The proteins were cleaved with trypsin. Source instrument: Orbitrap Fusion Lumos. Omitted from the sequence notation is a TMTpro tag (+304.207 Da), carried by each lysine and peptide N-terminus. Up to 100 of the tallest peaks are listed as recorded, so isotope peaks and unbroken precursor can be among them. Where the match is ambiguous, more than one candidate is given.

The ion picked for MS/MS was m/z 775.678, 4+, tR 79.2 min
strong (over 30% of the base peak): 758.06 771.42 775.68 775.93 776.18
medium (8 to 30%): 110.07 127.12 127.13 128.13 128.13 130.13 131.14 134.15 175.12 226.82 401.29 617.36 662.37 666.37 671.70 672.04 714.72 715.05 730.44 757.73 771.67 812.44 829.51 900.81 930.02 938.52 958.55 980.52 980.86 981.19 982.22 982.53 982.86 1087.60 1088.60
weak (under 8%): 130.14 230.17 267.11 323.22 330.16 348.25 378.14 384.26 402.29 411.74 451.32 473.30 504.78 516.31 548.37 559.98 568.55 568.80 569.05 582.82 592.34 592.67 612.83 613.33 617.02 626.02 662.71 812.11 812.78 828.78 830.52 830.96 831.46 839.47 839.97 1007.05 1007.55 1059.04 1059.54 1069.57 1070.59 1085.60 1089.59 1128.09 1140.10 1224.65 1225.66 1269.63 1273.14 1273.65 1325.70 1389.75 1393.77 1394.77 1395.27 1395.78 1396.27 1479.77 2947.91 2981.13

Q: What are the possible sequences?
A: FVDRGERPFVLGPTHEEVITDLIR [0.99]

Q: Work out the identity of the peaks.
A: H immonium 110.07 | reporter ion 127.12 | reporter ion 127.13 | reporter ion 128.13 | reporter ion 128.13 | reporter ion 130.13 | reporter ion 130.14 | reporter ion 131.14 | reporter ion 134.15 | y1 175.12 | int(HE) 267.11 | int(ITD) 330.16 | y3-NH3 384.26 | y3 401.29 | y3 isotope 402.29 | b4 2+ 411.74 | b6 2+ 504.78 | y4 516.31 | b12 3+ 559.98 | b7 2+ 582.82 | b13 3+ 592.34 | b13 3+ isotope 592.67 | y10 2+ 612.83 | y10 2+ isotope 613.33 | y5 617.36 | b14 3+ 626.02 | b3 666.37 | b15 3+ 671.70 | b15 3+ isotope 672.04 | b16 3+ 714.72 | b16 3+ isotope 715.05 | y6 730.44 | b17 3+ 757.73 | b17 3+ isotope 758.06 | parent-NH3 4+ 771.42 | parent-NH3 4+ isotope 771.67 | parent 4+ 775.68 | parent 4+ isotope 775.93 | parent 4+ 2nd isotope 776.18 | y21 3+ 812.11 | y21 3+ isotope 812.44 | y21 3+ 2nd isotope 812.78 | y7 829.51 | y7 isotope 830.52 | b12-NH3 2+ 830.96 | b12-NH3 2+ isotope 831.46 | b12 2+ 839.47 | b12 2+ isotope 839.97 | b14-NH3 2+ 930.02 | b14 2+ 938.52 | y8 958.55 | b15 2+ 1007.05 | b15 2+ isotope 1007.55 | y9-H2O 1069.57 | y9-H2O isotope 1070.59 | y9 1087.60 | y9 isotope 1088.60 | y10 1224.65 | y10 isotope 1225.66 | y11 1325.70 | y13 1479.77